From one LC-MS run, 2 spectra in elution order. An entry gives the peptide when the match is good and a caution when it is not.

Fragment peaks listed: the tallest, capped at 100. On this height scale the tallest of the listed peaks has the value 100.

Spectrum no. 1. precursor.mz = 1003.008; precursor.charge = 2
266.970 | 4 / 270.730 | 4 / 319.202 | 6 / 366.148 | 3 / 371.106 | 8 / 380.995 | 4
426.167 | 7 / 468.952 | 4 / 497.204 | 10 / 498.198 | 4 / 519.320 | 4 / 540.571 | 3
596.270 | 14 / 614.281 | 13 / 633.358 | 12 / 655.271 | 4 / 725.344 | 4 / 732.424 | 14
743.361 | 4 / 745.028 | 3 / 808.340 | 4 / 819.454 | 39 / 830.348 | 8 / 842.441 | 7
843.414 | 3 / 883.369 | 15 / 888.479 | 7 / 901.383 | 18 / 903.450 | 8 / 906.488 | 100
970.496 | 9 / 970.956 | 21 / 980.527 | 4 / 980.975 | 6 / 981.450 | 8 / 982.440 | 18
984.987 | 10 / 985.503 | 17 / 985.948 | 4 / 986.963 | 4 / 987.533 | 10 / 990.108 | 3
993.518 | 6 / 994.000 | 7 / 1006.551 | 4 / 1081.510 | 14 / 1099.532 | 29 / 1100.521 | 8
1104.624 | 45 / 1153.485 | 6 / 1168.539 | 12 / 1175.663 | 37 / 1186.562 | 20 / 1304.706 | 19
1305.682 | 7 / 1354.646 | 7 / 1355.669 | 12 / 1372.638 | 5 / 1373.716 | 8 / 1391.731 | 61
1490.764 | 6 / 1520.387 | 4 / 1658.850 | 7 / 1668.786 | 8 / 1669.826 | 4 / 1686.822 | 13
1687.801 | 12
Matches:
1) EQ(+0.98)ANAVSEAVVSSVNTVATK (55%)
2) EQAN(+0.98)AVSEAVVSSVNTVATK (45%)
Localization is not certain.
Assignments (first sequence):
mz,ion
906.488,y9
1391.731,y14
1104.624,y11
819.454,y8
1175.663,y12
1099.532,b11
1186.562,b12
1304.706,y13
901.383,b9
982.440,b10-H2O
883.369,b9-H2O
732.424,y7
1081.510,b11-H2O
596.270,b6-H2O
1686.822,b17
614.281,b6
633.358,y6
1168.539,b12-H2O
987.533,y10-H2O
497.204,b5-H2O
1668.786,b17-H2O
830.348,b8
1373.716,y14-H2O
426.167,b4-H2O
888.479,y9-H2O
1658.850,y17-NH3
994.000,precursor-H2O++
1354.646,b14-H2O
319.202,y3
1372.638,b14
519.320,y5

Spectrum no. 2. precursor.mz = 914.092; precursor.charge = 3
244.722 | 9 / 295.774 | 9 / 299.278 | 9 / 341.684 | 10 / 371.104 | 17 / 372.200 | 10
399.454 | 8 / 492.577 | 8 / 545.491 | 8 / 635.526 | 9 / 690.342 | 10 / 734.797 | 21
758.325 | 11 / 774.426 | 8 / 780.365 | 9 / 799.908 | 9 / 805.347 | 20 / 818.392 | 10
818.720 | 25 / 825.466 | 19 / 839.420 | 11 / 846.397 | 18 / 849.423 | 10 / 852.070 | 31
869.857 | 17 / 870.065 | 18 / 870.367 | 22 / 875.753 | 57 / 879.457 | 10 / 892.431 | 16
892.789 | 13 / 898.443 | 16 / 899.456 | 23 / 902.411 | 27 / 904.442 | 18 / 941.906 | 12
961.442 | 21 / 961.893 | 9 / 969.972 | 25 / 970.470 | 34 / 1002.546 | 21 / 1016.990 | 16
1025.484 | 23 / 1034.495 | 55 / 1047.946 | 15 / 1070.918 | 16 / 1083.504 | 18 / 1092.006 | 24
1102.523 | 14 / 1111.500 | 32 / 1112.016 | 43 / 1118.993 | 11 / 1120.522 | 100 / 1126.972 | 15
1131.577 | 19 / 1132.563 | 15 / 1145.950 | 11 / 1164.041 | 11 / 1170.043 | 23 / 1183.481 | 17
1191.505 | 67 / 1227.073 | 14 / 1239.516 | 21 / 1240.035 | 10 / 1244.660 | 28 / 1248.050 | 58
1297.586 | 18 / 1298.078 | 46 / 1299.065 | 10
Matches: unidentified

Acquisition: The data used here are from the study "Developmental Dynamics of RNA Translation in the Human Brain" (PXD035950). Species of origin: Homo sapiens. Experimental condition: material: cerebral cortex; time: adult. Digested with trypsin. Data were collected with CID fragmentation on LTQ Orbitrap Velos.